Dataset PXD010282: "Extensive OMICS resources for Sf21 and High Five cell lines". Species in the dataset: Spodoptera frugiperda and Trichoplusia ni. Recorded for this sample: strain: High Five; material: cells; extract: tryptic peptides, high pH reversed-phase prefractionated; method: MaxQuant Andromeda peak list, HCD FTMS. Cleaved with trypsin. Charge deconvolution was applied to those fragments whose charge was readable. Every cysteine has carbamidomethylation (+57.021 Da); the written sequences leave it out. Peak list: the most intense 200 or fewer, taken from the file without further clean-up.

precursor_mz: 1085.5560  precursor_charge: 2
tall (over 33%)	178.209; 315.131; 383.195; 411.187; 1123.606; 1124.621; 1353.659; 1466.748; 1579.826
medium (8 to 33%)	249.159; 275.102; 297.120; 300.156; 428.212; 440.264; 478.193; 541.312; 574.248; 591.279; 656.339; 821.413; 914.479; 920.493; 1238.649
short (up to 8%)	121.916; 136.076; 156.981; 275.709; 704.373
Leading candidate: QADIYLLDDPLSAVDTHVGK
P(correct): 0.99
Modified residues: none
Elemental formula: C96H152N24O33
Theoretical neutral mass: 2169.0954 Da
Intensity explained: 72%
Backbone bonds with an ion: 10 of 19
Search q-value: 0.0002
Residues whose order the peaks leave open: Q1-D3, P10-V14, H17-K20
Peak labels: 136.08 is imm. Y; 297.12 is b3-H2O; 300.16 is int(ADI); 315.13 is b3; 411.19 is b4-NH3; 428.21 is b4; 440.26 is y4; 541.31 is y5; 574.25 is b5-NH3; 591.28 is b5; 656.34 is y6; 704.37 is b6; 914.48 is b8-H2O; 1123.61 is y11; 1238.65 is y12; 1353.66 is y13; 1466.75 is y14; 1579.83 is y15